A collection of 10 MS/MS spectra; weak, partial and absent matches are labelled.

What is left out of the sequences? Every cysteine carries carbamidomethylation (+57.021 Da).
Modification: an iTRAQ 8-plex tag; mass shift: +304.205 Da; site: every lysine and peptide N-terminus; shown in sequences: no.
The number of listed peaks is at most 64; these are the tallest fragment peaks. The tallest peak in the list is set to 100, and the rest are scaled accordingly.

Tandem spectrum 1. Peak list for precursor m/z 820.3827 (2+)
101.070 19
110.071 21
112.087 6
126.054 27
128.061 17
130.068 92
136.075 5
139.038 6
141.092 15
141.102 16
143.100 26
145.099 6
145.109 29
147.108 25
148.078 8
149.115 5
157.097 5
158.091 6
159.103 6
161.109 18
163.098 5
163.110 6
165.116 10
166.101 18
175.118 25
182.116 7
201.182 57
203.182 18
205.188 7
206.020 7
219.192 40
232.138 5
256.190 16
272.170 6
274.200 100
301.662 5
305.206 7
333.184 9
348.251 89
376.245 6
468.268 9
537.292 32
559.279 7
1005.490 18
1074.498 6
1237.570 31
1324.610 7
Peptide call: YS(ph)PVYSPETGR
Probability: 90%
Share of listed intensity explained: 14%
Neutral mass: 1638.751 Da
Peak annotations: 175.118: y1, 232.138: y2, 333.184: y3, 559.279: y5, 1005.490: y9, 468.268: b1, 158.091: y1-NH3, 537.292: b2-H3PO4, 112.087: Imm-R-NH3, 136.075: Imm-Y

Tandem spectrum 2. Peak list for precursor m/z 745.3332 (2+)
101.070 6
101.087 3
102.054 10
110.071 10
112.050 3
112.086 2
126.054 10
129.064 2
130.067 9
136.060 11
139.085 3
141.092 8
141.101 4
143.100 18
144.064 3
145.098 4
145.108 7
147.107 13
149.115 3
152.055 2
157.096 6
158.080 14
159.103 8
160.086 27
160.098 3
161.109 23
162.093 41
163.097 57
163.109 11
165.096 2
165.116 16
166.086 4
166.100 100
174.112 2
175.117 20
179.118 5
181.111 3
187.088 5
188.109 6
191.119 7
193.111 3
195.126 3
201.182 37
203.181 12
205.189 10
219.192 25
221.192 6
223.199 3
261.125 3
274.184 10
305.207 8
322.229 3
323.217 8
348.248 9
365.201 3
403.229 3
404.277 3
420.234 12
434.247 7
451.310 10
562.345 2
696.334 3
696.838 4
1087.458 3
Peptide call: DTHS(ph)FDEVR
Probability: 60%
Alternative assignments: DT(ph)HSFDEVR (30%)
Localization is not certain.
Neutral mass: 1488.652 Da
Peak annotations, taking the likeliest candidate: 175.117: y1, 274.184: y2, 403.229: y3, 420.234: b1, 696.334: precursor-H3PO4^2, 102.054: Imm-E, 110.071: Imm-H, 112.086: Imm-R-NH3, 696.838: precursor-H3PO4^2+i

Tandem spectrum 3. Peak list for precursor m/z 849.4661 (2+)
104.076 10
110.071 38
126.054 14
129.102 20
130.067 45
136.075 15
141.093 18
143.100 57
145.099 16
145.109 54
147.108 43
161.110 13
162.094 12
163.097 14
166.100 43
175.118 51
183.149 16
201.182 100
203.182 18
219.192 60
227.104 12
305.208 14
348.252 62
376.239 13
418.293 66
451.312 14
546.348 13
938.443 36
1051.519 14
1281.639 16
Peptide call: IQTIPGYANNFR
Probability: 90%
Share of listed intensity explained: 23%
Neutral mass: 1696.918 Da
Peak annotations: 175.118: y1, 938.443: y8, 1051.519: y9, 418.293: b1, 546.348: b2, 136.075: Imm-Y, 305.208: whole tag

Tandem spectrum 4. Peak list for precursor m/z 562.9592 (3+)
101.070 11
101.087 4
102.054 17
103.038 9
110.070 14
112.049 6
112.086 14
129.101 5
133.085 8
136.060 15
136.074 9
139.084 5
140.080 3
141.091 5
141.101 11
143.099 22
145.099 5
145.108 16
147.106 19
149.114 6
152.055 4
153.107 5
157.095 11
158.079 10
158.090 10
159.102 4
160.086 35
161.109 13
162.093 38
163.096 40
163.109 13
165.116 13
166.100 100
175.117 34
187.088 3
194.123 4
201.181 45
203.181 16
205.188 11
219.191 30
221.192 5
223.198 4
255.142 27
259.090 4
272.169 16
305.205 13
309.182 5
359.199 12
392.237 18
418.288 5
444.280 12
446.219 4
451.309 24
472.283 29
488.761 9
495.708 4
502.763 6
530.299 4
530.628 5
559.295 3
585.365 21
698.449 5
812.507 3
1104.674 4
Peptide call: RSS(ph)CNLLLSPR
Probability: 60%
Alternative assignments: RS(ph)SCNLLLSPR (40%)
Localization is not certain.
Neutral mass: 1685.856 Da
Peak annotations, taking the likeliest candidate: 175.117: y1, 272.169: y2, 359.199: y3, 472.283: y4, 585.365: y5, 698.449: y6, 158.090: y1-NH3, 255.142: y2-NH3, 309.182: b3-H3PO4^2, 446.219: b5-H3PO4^2, 502.763: b6-H3PO4^2, 530.299: precursor-H3PO4^3, 112.086: Imm-R-NH3, 530.628: precursor-H3PO4^3+i

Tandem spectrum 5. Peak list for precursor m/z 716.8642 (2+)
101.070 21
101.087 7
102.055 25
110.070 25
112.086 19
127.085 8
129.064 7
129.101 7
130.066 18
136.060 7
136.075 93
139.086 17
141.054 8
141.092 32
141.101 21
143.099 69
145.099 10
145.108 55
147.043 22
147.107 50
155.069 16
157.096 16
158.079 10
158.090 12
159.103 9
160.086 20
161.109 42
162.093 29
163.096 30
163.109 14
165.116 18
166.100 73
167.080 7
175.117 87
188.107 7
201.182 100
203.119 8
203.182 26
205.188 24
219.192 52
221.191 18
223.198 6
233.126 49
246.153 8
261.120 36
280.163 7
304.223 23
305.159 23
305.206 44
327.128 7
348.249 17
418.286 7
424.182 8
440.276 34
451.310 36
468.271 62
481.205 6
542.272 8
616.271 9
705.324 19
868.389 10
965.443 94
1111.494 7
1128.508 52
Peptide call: YPYYGYFR
Probability: 99%
Share of listed intensity explained: 28%
Neutral mass: 1431.714 Da
Peak annotations: 175.117: y1, 542.272: y4, 705.324: y5, 868.389: y6, 965.443: y7, 468.271: b1, 158.090: y1-NH3, 305.159: y2-NH3, 440.276: a1, 424.182: internal PYY, 481.205: internal PYYG, 112.086: Imm-R-NH3, 136.075: Imm-Y

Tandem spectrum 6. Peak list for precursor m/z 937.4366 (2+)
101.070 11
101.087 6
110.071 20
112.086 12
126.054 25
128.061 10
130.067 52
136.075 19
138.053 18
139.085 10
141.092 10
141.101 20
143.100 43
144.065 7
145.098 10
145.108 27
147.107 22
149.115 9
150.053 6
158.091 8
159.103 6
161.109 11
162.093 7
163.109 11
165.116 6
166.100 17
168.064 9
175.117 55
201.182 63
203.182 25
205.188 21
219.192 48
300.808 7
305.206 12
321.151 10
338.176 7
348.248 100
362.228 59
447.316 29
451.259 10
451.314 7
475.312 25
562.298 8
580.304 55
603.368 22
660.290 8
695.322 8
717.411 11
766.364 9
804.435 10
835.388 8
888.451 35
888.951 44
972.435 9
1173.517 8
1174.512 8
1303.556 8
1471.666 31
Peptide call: GLQNSHS(ph)ADELYR
Probability: 98%
Share of listed intensity explained: 43%
Neutral mass: 1872.859 Da
Peak annotations: 175.117: y1, 338.176: y2, 451.259: y3, 580.304: y4, 695.322: y5, 766.364: y6, 362.228: b1, 475.312: b2, 603.368: b3, 717.411: b4, 804.435: b5, 158.091: y1-NH3, 321.151: y2-NH3, 562.298: y4-H2O, 835.388: y7-H3PO4, 972.435: y8-H3PO4, 1173.517: y10-H3PO4, 447.316: a2, 888.451: precursor-H3PO4^2, 101.070: Imm-Q, 110.071: Imm-H, 112.086: Imm-R-NH3, 136.075: Imm-Y, 888.951: precursor-H3PO4^2+i, 1174.512: y10-H3PO4+i

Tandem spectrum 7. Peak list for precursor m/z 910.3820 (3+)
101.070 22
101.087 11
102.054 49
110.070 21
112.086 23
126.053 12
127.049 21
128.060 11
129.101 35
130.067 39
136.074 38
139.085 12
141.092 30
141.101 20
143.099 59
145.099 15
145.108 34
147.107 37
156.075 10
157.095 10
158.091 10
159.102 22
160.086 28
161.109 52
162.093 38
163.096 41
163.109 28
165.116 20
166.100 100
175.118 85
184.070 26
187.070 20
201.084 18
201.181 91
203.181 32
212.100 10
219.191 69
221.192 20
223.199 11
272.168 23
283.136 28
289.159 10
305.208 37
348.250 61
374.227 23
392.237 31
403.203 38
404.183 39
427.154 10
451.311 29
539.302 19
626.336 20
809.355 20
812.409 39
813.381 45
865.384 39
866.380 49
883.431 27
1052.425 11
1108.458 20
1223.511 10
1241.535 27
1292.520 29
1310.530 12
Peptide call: SFSGEAEGDGVGGS(ph)GGEGGGYQGGNR
Probability: 90%
Share of listed intensity explained: 28%
Neutral mass: 2728.124 Da
Peak annotations: 175.118: y1, 289.159: y2, 403.203: y4, 865.384: y9, 1108.458: y12, 392.237: b1, 539.302: b2, 626.336: b3, 812.409: b5, 883.431: b6, 1241.535: b10, 158.091: y1-NH3, 1223.511: b10-H2O, 101.070: Imm-Q, 102.054: Imm-E, 112.086: Imm-R-NH3, 136.074: Imm-Y, 305.208: whole tag

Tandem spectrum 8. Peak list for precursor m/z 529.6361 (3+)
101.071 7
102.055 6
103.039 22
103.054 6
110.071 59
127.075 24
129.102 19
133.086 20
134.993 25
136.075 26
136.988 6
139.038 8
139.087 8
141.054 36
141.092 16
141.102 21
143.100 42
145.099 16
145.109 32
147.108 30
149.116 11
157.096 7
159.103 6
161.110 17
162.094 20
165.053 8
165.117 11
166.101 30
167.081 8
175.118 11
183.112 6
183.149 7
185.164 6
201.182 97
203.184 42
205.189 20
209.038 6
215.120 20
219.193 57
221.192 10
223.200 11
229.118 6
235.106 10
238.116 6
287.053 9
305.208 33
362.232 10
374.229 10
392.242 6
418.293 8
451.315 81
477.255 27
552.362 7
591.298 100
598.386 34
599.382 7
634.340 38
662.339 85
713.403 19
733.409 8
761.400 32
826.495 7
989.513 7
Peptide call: GDNAVLDFK
Probability: 99%
Share of listed intensity explained: 35%
Neutral mass: 1585.886 Da
Peak annotations: 451.315: y1, 598.386: y2, 713.403: y3, 826.495: y4, 362.232: b1, 477.255: b2, 591.298: b3, 662.339: b4, 761.400: b5, 989.513: b7, 634.340: a4, 733.409: a5, 305.208: whole tag

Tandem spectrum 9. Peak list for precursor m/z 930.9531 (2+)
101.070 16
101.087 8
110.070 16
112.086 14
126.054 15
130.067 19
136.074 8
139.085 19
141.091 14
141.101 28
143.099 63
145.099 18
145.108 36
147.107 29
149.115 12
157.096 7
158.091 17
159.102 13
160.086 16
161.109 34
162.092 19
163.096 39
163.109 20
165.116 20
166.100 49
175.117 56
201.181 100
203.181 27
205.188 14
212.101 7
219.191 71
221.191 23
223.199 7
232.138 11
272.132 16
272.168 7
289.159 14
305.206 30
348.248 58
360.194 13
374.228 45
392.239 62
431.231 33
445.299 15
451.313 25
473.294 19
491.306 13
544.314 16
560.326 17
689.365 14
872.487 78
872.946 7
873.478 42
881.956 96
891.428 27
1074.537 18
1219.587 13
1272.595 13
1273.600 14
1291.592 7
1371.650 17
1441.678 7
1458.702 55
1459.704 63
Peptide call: SVS(ph)ESDGTAVIAAGGR
Probability: 98%
Share of listed intensity explained: 33%
Neutral mass: 1859.892 Da
Peak annotations: 175.117: y1, 232.138: y2, 289.159: y3, 360.194: y4, 431.231: y5, 544.314: y6, 872.487: y10, 1074.537: y12, 392.239: b1, 491.306: b2, 158.091: y1-NH3, 272.132: y3-NH3, 1272.595: y14-H3PO4, 473.294: b2-H2O, 560.326: b3-H3PO4, 689.365: b4-H3PO4, 891.428: b6-H3PO4, 1219.587: b10-H3PO4, 881.956: precursor-H3PO4^2, 112.086: Imm-R-NH3, 1273.600: y14-H3PO4+i

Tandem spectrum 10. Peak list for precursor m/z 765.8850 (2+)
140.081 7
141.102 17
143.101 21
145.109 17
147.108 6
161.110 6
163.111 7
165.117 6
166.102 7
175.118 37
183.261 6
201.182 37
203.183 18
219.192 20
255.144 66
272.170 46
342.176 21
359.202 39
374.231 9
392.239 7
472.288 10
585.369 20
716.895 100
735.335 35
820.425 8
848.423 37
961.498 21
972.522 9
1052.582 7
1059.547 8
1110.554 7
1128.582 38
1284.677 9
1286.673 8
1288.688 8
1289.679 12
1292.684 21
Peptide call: S(ph)SCNLLLSPR
Probability: 50%
Alternative assignments: SS(ph)CNLLLSPR (45%)
Localization is not certain.
Neutral mass: 1529.755 Da
Peak annotations, taking the likeliest candidate: 175.118: y1, 272.170: y2, 359.202: y3, 472.288: y4, 585.369: y5, 972.522: y8, 1059.547: y9, 255.144: y2-NH3, 342.176: y3-NH3, 735.335: b4-H3PO4, 848.423: b5-H3PO4, 961.498: b6-H3PO4, 716.895: precursor-H3PO4^2

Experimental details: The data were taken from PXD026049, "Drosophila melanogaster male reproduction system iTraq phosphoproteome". Organism of origin: Drosophila melanogaster. The sample: material: male reproductive system (testis, accessory gland, ejaculatory duct, ejaculatory bulb); extract: TiO2 phosphopeptide enrichment; mixed conditions: Wolbachia wMel-infected and uninfected males, 3 replicates each. The digestion used trypsin. Acquisition details: instrument Q Exactive HF, fragmentation HCD.